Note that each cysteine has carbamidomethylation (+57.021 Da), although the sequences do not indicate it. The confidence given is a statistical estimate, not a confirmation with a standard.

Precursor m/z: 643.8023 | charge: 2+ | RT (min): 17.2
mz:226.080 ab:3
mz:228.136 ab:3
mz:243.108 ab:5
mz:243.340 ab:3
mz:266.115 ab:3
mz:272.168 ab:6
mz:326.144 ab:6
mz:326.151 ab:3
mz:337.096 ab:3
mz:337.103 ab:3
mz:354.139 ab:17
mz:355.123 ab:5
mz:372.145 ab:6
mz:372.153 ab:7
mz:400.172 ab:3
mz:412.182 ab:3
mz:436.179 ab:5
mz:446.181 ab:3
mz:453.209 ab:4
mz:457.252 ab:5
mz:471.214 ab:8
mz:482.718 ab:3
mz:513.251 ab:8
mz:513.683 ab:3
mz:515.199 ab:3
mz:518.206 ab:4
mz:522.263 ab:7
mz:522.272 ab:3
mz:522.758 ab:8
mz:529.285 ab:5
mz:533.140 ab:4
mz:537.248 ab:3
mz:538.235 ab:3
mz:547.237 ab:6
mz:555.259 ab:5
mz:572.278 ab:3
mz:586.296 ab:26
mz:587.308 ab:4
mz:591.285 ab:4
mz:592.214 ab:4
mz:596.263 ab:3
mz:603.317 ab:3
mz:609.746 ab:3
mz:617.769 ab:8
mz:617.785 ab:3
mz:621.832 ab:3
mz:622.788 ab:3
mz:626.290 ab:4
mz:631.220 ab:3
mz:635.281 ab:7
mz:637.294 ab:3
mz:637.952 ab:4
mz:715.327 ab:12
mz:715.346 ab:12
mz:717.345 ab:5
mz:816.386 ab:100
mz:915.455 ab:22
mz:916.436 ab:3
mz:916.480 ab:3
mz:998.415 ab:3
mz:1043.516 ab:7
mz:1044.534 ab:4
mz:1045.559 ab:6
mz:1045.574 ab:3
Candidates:
- ENQVTEENAPR - confident
Formula: C51H83N17O22
Error: +0.1 ppm
Intensity explained: 60%
Backbone bonds with an ion: 7 of 10
Protein match: Glutamate dehydrogenase (NEF87_004432, A0ABY6HZ48)
Position in protein: 298-308
Taxon: Candidatus Lokiarchaeum
Observed mass: 1285.590 Da
Fragment ions: 226.080 (b2-H2O) | 228.136 (int. QV) | 243.108 (int. NQ) | 272.168 (y2) | 354.139 (b3-H2O) | 355.123 (b3-NH3) | 372.153 (b3) | 412.182 (int. ENAP) | 453.209 (b4-H2O) | 457.252 (y4) | 471.214 (b4) | 513.251 (y9-H2O++) | 522.263 (y9++) | 572.278 (b5) | 586.296 (y5) | 635.281 (parent-NH3++) | 715.346 (y6) | 816.386 (y7) | 915.455 (y8) | 998.415 (b9-NH3) | 1043.516 (y9)

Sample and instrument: The sample is from Candidatus Lokiarchaeum ossiferum. Experimental condition: material: formaldehyde-crosslinked cell lysate; treatment: IgG beads (control); extract: immunoprecipitation, on-bead digest. Protein cleavage by trypsin. Recorded on timsTOF HT.